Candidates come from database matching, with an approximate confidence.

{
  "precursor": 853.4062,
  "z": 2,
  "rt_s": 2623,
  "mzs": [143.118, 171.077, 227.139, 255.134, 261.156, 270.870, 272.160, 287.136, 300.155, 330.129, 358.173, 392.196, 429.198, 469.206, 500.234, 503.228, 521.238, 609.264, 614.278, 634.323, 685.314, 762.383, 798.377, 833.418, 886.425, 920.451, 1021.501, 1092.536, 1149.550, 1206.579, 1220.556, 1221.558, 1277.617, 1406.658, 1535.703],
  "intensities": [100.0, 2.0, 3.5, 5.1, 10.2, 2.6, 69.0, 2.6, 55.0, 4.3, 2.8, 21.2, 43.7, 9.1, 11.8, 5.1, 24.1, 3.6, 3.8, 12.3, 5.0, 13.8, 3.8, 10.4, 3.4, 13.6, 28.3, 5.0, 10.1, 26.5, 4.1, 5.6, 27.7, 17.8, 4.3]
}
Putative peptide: [Carbamidomethyl]-LEEAGGATSAQIEMNK [0.85]; or anything else [0.15]
Modified residues: carbamidomethylation on the N-terminus
Bonds covered: 14 of 15
Order taken from the database: N15-K16
Ion assignments:
  143.12 a1+
  261.16 y2+
  272.16 a2+
  287.14 int(SAQ)
  300.16 b2+
  330.13 int(EEA)
  392.20 y3+
  429.20 b3+
  500.23 b4+
  503.23 y4-H2O+
  521.24 y4+
  614.28 b6+
  634.32 y5+
  685.31 b7+
  762.38 y6+
  833.42 y7+
  920.45 y8+
  1021.50 y9+
  1092.54 y10+
  1149.55 y11+
  1206.58 y12+
  1277.62 y13+
  1406.66 y14+
  1535.70 y15+

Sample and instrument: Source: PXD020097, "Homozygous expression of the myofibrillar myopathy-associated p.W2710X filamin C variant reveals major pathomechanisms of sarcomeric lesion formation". Species sampled: Mus musculus. Recorded for this sample: material: soleus muscle fiber sarcoplasm, laser-microdissected; extract: tryptic digest. Protease used: trypsin. Data were collected on Q Exactive.